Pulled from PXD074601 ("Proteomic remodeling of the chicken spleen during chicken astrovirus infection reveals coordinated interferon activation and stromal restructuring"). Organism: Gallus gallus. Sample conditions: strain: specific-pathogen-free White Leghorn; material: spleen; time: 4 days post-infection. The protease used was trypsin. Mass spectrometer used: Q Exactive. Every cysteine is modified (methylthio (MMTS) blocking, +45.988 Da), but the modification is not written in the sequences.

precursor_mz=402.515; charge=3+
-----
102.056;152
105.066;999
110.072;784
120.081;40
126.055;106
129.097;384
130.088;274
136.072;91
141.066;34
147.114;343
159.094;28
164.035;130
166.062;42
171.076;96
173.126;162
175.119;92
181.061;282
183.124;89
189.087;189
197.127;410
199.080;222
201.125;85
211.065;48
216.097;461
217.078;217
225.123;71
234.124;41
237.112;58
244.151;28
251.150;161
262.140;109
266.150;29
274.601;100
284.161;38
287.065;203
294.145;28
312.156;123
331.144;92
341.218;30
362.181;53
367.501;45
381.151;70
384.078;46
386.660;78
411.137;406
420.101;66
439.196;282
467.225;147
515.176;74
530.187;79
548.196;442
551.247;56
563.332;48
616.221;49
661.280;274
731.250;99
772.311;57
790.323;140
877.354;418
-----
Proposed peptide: SQLSELHCDK (very strong)
Molecular formula: C48H80N14O18S2
Monoisotopic mass: 1204.5216 Da
Bonds covered: 8 of 9
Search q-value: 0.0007
Termini: one end was not made by the enzyme
Order taken from the database: S1-Q2
What each peak is:
-----
102.056;152 (imm. E)
105.066;999 (?)
110.072;784 (imm. H)
120.081;40 (?)
126.055;106 (?)
129.097;384 (?)
130.088;274 (y1-NH3)
136.072;91 (?)
141.066;34 (?)
147.114;343 (y1)
159.094;28 (?)
164.035;130 (?)
166.062;42 (?)
171.076;96 (?)
173.126;162 (?)
175.119;92 (?)
181.061;282 (?)
183.124;89 (?)
189.087;189 (?)
197.127;410 (?)
199.080;222 (?)
201.125;85 (internal LS)
211.065;48 (?)
216.097;461 (b2)
217.078;217 (?)
225.123;71 (?)
234.124;41 (?)
237.112;58 (?)
244.151;28 (?)
251.150;161 (internal LH)
262.140;109 (y2)
266.150;29 (?)
274.601;100 (y4++)
284.161;38 (?)
287.065;203 (internal HC)
294.145;28 (?)
312.156;123 (b3-NH3)
331.144;92 (y5++)
341.218;30 (?)
362.181;53 (?)
367.501;45 (?)
381.151;70 (?)
384.078;46 (?)
386.660;78 (y6-H2O++)
411.137;406 (y3)
420.101;66 (?)
439.196;282 (?)
467.225;147 (internal SELH)
515.176;74 (internal LHCD)
530.187;79 (y4-H2O)
548.196;442 (y4)
551.247;56 (?)
563.332;48 (?)
616.221;49 (?)
661.280;274 (y5)
731.250;99 (?)
772.311;57 (y6-H2O)
790.323;140 (y6)
877.354;418 (y7)
-----